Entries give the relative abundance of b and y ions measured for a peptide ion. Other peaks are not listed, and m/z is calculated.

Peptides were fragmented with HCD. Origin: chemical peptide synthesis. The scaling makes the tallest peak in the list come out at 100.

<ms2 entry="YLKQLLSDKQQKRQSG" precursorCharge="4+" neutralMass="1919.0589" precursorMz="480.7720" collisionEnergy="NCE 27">
<mz_array>277.1547 320.5175 323.6998 380.2418 387.8705 405.2496 416.2252 425.5652 447.2310 463.2599 480.2727 481.2713 505.9461 533.3082 537.7861 548.6444 575.3260 581.3022 586.3391 586.6722 637.8442 646.3923 694.3862 703.3846 758.4155 831.4431</mz_array>
<intensity_array>4.0 1.0 4.0 2.0 6.0 2.0 1.0 5.0 3.0 1.0 28.0 64.0 1.0 9.0 10.0 36.0 2.0 100.0 19.0 16.0 22.0 16.0 5.0 2.0 6.0 2.0</intensity_array>
<ion>"b2" "y8^3" "b5^2" "b6^2" "y10^3" "b3" "y7^2" "y11^3" "y4" "y12^3" "y8^2" "b8^2" "y13^3" "b4" "y9^2" "y14^3" "y5" "y10^2" "y15^3" "b14^3" "y11^2" "b5" "y12^2" "y6" "y13^2" "y7"</ion>
</ms2>

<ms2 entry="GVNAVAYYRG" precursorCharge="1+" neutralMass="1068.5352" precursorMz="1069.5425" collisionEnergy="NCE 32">
<mz_array>157.0972 232.1404 271.1401 342.1772 395.2037 441.2456 512.2827 558.2671 629.3042 675.3461 728.3726 799.4097 838.4094 994.5105 1012.5211</mz_array>
<intensity_array>5.0 10.0 47.0 100.0 15.0 28.0 31.0 14.0 13.0 17.0 7.0 11.0 4.0 22.0 35.0</intensity_array>
<ion>"b2" "y2" "b3" "b4" "y3" "b5" "b6" "y4" "y5" "b7" "y6" "y7" "b8" "b9" "y9"</ion>
</ms2>

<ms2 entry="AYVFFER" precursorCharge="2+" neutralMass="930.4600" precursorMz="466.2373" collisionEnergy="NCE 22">
<mz_array>175.1190 235.1077 304.1616 334.1761 349.1870 430.7187 451.2299 481.2445 598.2984 697.3668 860.4301</mz_array>
<intensity_array>2.0 70.0 3.0 18.0 13.0 5.0 22.0 1.0 85.0 100.0 3.0</intensity_array>
<ion>"y1" "b2" "y2" "b3" "y5^2" "y6^2" "y3" "b4" "y4" "y5" "y6"</ion>
</ms2>

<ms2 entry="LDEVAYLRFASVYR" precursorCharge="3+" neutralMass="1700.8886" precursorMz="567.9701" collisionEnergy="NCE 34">
<mz_array>175.1190 229.1183 338.1823 358.1609 437.2507 449.7483 457.2293 506.2903 524.2827 587.8220 595.3198 623.3406 672.8748 737.3961 742.3882 794.9095</mz_array>
<intensity_array>17.0 51.0 2.0 21.0 1.0 4.0 2.0 11.0 5.0 28.0 4.0 100.0 57.0 96.0 7.0 99.0</intensity_array>
<ion>"y1" "b2" "y2" "b3" "y3" "y7^2" "b4" "y8^2" "y4" "y9^2" "y5" "y10^2" "y11^2" "y12^2" "y6" "y13^2"</ion>
</ms2>

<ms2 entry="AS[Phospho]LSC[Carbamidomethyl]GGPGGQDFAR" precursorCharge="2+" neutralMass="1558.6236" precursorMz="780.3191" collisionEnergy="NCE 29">
<mz_array>175.1190 239.0428 246.1561 352.1268 393.2245 424.2065 439.1588 452.7172 481.2279 508.2514 561.2433 604.7593 636.3100 661.3013 693.3315 750.3529 847.4057 904.4272 961.4486 1121.4792 1208.5114</mz_array>
<intensity_array>13.0 2.0 12.0 1.0 17.0 13.0 1.0 6.0 2.0 16.0 24.0 13.0 9.0 2.0 20.0 11.0 100.0 49.0 92.0 42.0 38.0</intensity_array>
<ion>"y1" "b2" "y2" "b3" "y3" "y8^2" "b4" "y9^2" "y10^2" "y4" "y11^2" "y12^2" "y5" "y13^2" "y6" "y7" "y8" "y9" "y10" "y11" "y12"</ion>
</ms2>

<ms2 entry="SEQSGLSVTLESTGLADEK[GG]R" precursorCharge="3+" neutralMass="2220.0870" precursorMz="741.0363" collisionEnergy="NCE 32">
<mz_array>175.1190 217.0819 345.1405 417.2568 423.2274 432.1725 451.7382 489.1940 502.2620 545.7780 546.2994 602.2780 610.2993 661.3264 666.8413 689.3101 717.3652 732.3635 766.8994 788.3785 810.4154 845.4476 866.9574 889.4261 895.4681 902.4690 938.9842 1003.0134 1003.5167 1090.5487 1219.5913 1332.6754 1433.7230 1532.7915 1619.8235</mz_array>
<intensity_array>13.0 57.0 23.0 21.0 3.0 8.0 5.0 5.0 6.0 5.0 33.0 10.0 6.0 51.0 7.0 4.0 12.0 100.0 5.0 5.0 8.0 35.0 3.0 5.0 8.0 100.0 8.0 4.0 53.0 86.0 56.0 24.0 33.0 3.0 6.0</intensity_array>
<ion>"y1" "b2" "b3" "y2" "y6^2" "b4" "y7^2" "b5" "y8^2" "y9^2" "y3" "b6" "y10^2" "y4" "y11^2" "b7" "y12^2" "y5" "y13^2" "b8" "y14^2" "y6" "y15^2" "b9" "y16^2" "y7" "y17^2" "y18^2" "y8" "y9" "y10" "y11" "y12" "y13" "y14"</ion>
</ms2>

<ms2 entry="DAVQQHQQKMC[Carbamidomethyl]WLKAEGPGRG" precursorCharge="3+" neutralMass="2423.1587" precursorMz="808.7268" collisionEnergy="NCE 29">
<mz_array>187.0713 286.1397 386.2146 443.2361 572.2787 643.3158 679.3158 771.4108 809.4031 873.4323 884.4948 941.9618</mz_array>
<intensity_array>10.0 6.7 3.3 10.0 6.7 16.7 6.7 20.0 100.0 3.3 6.7 6.7</intensity_array>
<ion>"b2" "b3" "y4" "y5" "y6" "y7" "b6" "y8" "y14^2" "y15^2" "y9" "y16^2"</ion>
</ms2>

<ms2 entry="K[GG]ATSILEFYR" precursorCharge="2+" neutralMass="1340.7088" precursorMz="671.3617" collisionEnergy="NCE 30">
<mz_array>175.1190 314.1823 338.1823 415.2299 429.2400 485.2507 727.3774 840.4614 857.4727 927.4935 1004.5411 1028.5411 1099.5782</mz_array>
<intensity_array>15.0 31.0 8.0 16.0 3.0 19.0 36.0 16.0 6.0 38.0 2.0 100.0 34.0</intensity_array>
<ion>"y1" "b2" "y2" "b3" "b7^2" "y3" "y5" "y6" "b7" "y7" "b8" "y8" "y9"</ion>
</ms2>

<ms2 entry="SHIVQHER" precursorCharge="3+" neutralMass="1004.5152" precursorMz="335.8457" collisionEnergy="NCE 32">
<mz_array>175.1190 221.1139 225.0982 304.1616 334.6774 338.1823 437.2507 441.2205 569.2791 668.3475</mz_array>
<intensity_array>52.0 22.0 100.0 52.0 7.0 47.0 10.0 63.0 45.0 31.0</intensity_array>
<ion>"y1" "y3^2" "b2" "y2" "y5^2" "b3" "b4" "y3" "y4" "y5"</ion>
</ms2>

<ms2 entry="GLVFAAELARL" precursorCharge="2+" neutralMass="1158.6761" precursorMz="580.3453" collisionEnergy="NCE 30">
<mz_array>132.1019 171.1128 270.1812 288.2030 359.2401 372.2242 417.2496 445.7584 472.3242 488.2867 514.7980 559.3239 601.3668 672.4039 688.3665 743.4410 890.5094</mz_array>
<intensity_array>4.0 4.0 44.0 6.0 13.0 3.0 5.0 5.0 19.0 5.0 3.0 4.0 30.0 78.0 2.0 100.0 80.0</intensity_array>
<ion>"y1" "b2" "b3" "y2" "y3" "y7^2" "b4" "y8^2" "y4" "b5" "b10^2" "b6" "y5" "y6" "b7" "y7" "y8"</ion>
</ms2>

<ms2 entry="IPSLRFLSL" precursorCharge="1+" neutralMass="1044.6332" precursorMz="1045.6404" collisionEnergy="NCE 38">
<mz_array>211.1441 219.1339 298.1761 411.2602 567.3613 635.3875 714.4297 748.4716 827.5138 835.5036 914.5458 932.5564</mz_array>
<intensity_array>15.0 4.0 30.0 6.0 31.0 10.0 7.0 4.0 8.0 5.0 12.0 100.0</intensity_array>
<ion>"b2" "y2" "b3" "b4" "b5" "y5" "b6" "y6" "b7" "y7" "b8" "y8"</ion>
</ms2>